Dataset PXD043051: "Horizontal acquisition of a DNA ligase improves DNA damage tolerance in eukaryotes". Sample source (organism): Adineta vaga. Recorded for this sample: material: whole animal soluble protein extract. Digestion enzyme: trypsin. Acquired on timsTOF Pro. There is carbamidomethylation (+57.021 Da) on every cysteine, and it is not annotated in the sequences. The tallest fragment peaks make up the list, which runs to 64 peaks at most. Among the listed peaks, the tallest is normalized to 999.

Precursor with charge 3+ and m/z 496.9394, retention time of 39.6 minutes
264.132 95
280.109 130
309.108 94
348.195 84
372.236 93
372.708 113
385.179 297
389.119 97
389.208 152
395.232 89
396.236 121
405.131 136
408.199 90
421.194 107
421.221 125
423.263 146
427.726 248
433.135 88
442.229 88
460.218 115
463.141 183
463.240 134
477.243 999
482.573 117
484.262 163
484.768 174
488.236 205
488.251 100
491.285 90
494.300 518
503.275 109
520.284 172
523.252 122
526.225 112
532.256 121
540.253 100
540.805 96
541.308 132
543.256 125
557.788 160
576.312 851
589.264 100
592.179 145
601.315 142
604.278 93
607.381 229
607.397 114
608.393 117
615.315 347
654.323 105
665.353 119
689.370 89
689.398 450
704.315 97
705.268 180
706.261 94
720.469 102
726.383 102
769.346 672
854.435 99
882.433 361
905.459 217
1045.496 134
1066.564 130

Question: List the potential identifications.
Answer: (pyro)-EEERKDLIAYLK, fairly confident

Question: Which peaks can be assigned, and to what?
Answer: y(3) at 423.263; y(4) at 494.300; y(5) at 607.381; y(6) at 720.469; y(11)^2+ at 689.398; b(4) at 526.225; b(5) at 654.323; b(6) at 769.346; b(6)^2+ at 385.179; b(7) at 882.433; b(9) at 1066.564; b(10)^2+ at 615.315; a(7) at 854.435; int(IAY) at 348.195

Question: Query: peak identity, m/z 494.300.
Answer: The m/z 494.300 peak is y(4), meaning the last 4 residues (AYLK), charge 1+.